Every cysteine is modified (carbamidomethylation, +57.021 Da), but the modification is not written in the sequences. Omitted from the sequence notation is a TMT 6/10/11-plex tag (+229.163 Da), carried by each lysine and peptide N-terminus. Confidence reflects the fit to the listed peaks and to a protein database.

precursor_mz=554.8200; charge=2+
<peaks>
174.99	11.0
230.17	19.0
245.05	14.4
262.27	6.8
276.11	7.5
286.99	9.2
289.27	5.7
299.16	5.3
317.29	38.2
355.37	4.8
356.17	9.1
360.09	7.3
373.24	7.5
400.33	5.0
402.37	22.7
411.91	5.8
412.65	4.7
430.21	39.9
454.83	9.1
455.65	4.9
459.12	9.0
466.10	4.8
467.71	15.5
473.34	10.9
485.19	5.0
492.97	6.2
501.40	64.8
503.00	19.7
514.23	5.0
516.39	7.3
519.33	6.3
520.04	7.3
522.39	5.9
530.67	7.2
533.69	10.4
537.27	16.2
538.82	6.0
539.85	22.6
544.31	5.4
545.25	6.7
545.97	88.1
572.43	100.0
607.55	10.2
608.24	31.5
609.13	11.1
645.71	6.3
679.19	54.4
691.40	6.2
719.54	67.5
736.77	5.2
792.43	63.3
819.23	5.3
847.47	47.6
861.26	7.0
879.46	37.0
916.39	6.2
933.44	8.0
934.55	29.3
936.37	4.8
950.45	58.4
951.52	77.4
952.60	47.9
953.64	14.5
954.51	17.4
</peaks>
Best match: SIAAFQSR (secure, 99%)
Modifications: only the fixed ones
Chemical formula: C46[13C]4H82N13[15N]O14
Calculated mass: 1107.6239 Da
Intensity explained: 58%
Bond coverage: 7 of 7
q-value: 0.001
Source protein: Hydroperoxide isomerase ALOXE3 (ALOXE3, Q9BYJ1)
Protein positions: 671-678
Observed mass: 1107.625 Da
Ions assigned:
* 174.99 = y(1)
* 262.27 = y(2)
* 537.27 = y(4)
* 608.24 = y(5)
* 679.19 = y(6)
* 792.43 = y(7)
* 317.29 = b(1)
* 430.21 = b(2)
* 501.40 = b(3)
* 572.43 = b(4)
* 719.54 = b(5)
* 847.47 = b(6)
* 934.55 = b(7)
* 245.05 = y(2)-NH3
* 373.24 = y(3)-NH3
* 519.33 = y(4)-H2O
* 916.39 = b(7)-H2O
* 289.27 = a(1)
* 402.37 = a(2)
* 473.34 = a(3)
* 691.40 = a(5)
* 545.97 = precursor-H2O²⁺
* 609.13 = y(5) isotope

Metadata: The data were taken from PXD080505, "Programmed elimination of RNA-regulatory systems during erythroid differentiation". Species in the dataset: Homo sapiens and Mus musculus. Conditions of this sample: material: sorted blood reticulocytes; method: TMT multiplexed, SPS-MS3 with FAIMS; fraction: BPRP fraction 10. Protease used: trypsin. Fragmentation was carried out by CID. Fragments were measured at unit resolution, so match them within 0.5 m/z.